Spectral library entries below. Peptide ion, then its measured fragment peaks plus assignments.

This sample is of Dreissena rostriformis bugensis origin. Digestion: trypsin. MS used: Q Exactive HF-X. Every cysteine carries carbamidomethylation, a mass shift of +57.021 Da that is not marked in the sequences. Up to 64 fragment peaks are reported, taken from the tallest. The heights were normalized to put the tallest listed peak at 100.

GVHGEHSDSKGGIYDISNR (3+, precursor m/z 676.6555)
110.0716|76 <immonium H>,129.1024|100 <a2>,130.0866|13,133.0432|15,136.0753|9 <immonium Y>,143.0814|11,147.0764|9,147.1129|16,
175.0710|9,175.1194|22 <y1>,195.0881|15 <internal HG>,216.1345|12 <internal SK>,221.1036|13,226.1553|24,244.0930|24,249.0988|27,
275.2076|14,276.1458|31 <b3-H2O>,294.1556|29 <b3>,324.1303|15 <internal HGE>,341.1570|11,355.2023|12,369.1529|14,376.1935|13 <y3>,
426.1720|19,439.6912|14,480.2207|15 <b5>,489.2787|55 <y4>,496.7131|8,501.3030|17,517.7360|9 <b10²⁺>,539.2601|10,
553.2519|10,572.3421|12,574.7595|9 <b12²⁺>,604.3048|32 <y5>,617.2963|24,618.8273|14,624.6268|22 <y17³⁺>,624.9590|29 <y17³⁺ M+1>,
627.3672|10,628.3235|11,644.3104|9,659.3069|12,663.2416|12,668.3109|16,700.4298|9,739.9448|11,
767.3705|76 <y6>,774.8676|14 <y14²⁺>,819.3397|19 <b8>,826.9772|19,833.3923|10,867.9055|23 <y16²⁺>,868.4081|28 <y16²⁺ M+1>,880.4522|11 <y7>,
897.4211|13,936.9273|9,937.4647|26 <y8>,938.4818|12,994.4952|85 <y9>,1209.6276|10 <y11>,1252.7123|9,1253.7338|19
Chance of being right: 99%

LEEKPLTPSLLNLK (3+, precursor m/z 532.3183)
102.0552|25 <immonium E>,104.0533|9,110.0716|23,115.0866|8,120.0808|30,129.1022|86 <y1-H2O>,130.0863|24 <y1-NH3>,136.0756|21,
145.0607|12,147.1129|45 <y1>,157.0971|9,157.1333|13,159.0915|17,173.0559|26,175.1190|12,183.1127|53,
183.1493|12,185.0918|13,185.1287|11,187.1445|9,197.1287|11,201.1233|100,209.1036|8,211.1440|11,
215.1391|59 <a2>,228.1341|10,229.1177|24,240.1344|22,243.1337|41 <b2>,258.1450|7,260.1973|9 <y2>,275.2086|8,
278.1524|15,280.1653|8 <internal PSL-H2O>,281.0704|9,298.0971|24,298.1761|12 <internal PSL>,312.1914|17 <internal PLT>,372.1772|9 <b3>,374.2408|19 <y3>,
392.7492|36 <y7²⁺>,411.1802|9,425.2198|18,440.2866|9 <internal KPLT>,487.3266|20 <y4>,525.3035|7 <internal PSLLN>,540.2485|13,546.7473|10,
551.3174|10,569.3278|7,600.4058|14 <y5>,626.7649|14,648.3728|16,687.4379|44 <y6>,710.4021|8 <b6>,726.3283|9,
777.4176|18,784.4905|62 <y7>,811.4458|8 <b7>,884.3921|11,885.5430|9 <y8>,890.5016|15 <b8-H2O>,955.4277|14,1095.6743|10 <y10>
Chance of being right: 99%